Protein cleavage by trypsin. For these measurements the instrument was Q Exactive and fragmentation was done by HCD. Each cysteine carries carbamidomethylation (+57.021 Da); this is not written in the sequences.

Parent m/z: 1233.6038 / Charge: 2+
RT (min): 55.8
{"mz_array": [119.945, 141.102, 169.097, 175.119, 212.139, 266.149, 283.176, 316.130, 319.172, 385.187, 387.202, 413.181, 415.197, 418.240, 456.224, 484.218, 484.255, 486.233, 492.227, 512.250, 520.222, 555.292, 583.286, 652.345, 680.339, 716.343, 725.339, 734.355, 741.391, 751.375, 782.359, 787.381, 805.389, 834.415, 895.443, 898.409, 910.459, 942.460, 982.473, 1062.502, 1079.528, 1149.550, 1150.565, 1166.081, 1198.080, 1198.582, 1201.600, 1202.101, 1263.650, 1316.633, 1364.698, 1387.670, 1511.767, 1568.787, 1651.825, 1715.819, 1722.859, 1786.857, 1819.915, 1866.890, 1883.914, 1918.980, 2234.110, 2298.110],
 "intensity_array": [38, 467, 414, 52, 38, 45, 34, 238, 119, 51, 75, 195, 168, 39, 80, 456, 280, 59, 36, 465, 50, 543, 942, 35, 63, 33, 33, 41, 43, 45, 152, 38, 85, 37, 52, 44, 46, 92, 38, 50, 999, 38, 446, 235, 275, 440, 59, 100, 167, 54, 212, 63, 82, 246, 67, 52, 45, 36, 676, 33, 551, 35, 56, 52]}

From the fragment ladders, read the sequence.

The 2+ precursor ion, m/z 1233.6038, has neutral mass 2465.193 Da.

y ions: C-terminus first, starting mass water plus a proton (19.018):
y1 175.119: +156.101 = R
y3 319.172: +144.053 = possibly G + S (order not shown)
y4 418.240: +99.068 = V
y6 725.339: +307.099 = possibly C(+57.02) + F (order not shown)
y7 782.359: +57.020 = G
y8 895.443: +113.084 = L/I
y9 982.473: +87.030 = S
y10 1079.528: +97.055 = P
y11 1150.565: +71.037 = A
y12 1263.650: +113.085 = L/I
y13 1364.698: +101.048 = T
y14 1511.767: +147.069 = F
y15 1568.787: +57.020 = G
y16 1715.819: +147.032 = M(+15.99)
y17 1786.857: +71.038 = A
y18 1883.914: +97.057 = P
y 2298.110: +414.196 = a gap of unknown composition
Step from the final y ion to the whole peptide (MH+): 168.09 = possibly A + P (order not shown)

b-ion ladder, read starting at the N-terminus, from a single proton (1.007):
b2 169.097: +168.090 = possibly A + P (order not shown)
b3 266.149: +97.052 = P
b 484.218: +218.069 = possibly A + M(+15.99), or M + S (order not shown)
b 583.286: +99.068 = V
b 680.339: +97.053 = P
b 751.375: +71.036 = A
b 898.409: +147.034 = M(+15.99)
b 1316.633: +418.224 = a gap of unknown composition
b 1387.670: +71.037 = A

These singly charged ions give only part of the sequence: [168.090]P[218.069]VPAM[Oxidation]GFTLAPSLG[307.099]V[144.053]R. Read L as L or I.

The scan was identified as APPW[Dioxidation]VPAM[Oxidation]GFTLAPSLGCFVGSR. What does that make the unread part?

168.090 Da is AP, whose residues add up to 168.090.
218.069 Da is W[Dioxidation], whose residues add up to 218.069.
307.099 Da is C[Carbamidomethyl]F, whose residues add up to 307.099.
144.053 Da is GS, whose residues add up to 144.053.
Whole peptide: calculated 2465.187 Da, measured 2465.193.

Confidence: good, 90%
Matched peaks: 141.102 a2+; 169.097 b2+; 175.119 y1+; 266.149 b3+; 316.130 int PW[Dioxidation]; 319.172 y3+; 413.181 int PPW[Dioxidation]; 415.197 int PW[Dioxidation]V; 418.240 y4+; 456.224 a4+; 484.218 b4+; 486.233 int W[Dioxidation]VPA; 512.250 int PPW[Dioxidation]V; 520.222 int PAM[Oxidation]GF; 555.292 a5+; 583.286 b5+; 652.345 a6+; 680.339 b6+; 725.339 y6+; 751.375 b7+; 782.359 y7+; 834.415 b8-CH4SO+; 895.443 y8+; 898.409 b8+; 910.459 y18-CH4SO++; 942.460 y18++; 982.473 y9+; 1062.502 y10-NH3+; 1079.528 y10+; 1149.550 y21++; 1150.565 y11+; 1166.081 y22-CH4SO++; 1198.080 y22++; 1198.582 y22++ isotope; 1201.600 precursor-CH4SO++; 1202.101 precursor-CH4SO++ isotope; 1263.650 y12+; 1316.633 b12+; 1364.698 y13+; 1387.670 b13+; 1511.767 y14+; 1568.787 y15+; 1651.825 y16-CH4SO+; 1715.819 y16+; 1722.859 y17-CH4SO+; 1786.857 y17+; 1819.915 y18-CH4SO+; 1866.890 y18-NH3+; 1883.914 y18+; 1918.980 y19-CH4SO+; 2234.110 y21-CH4SO+; 2298.110 y21+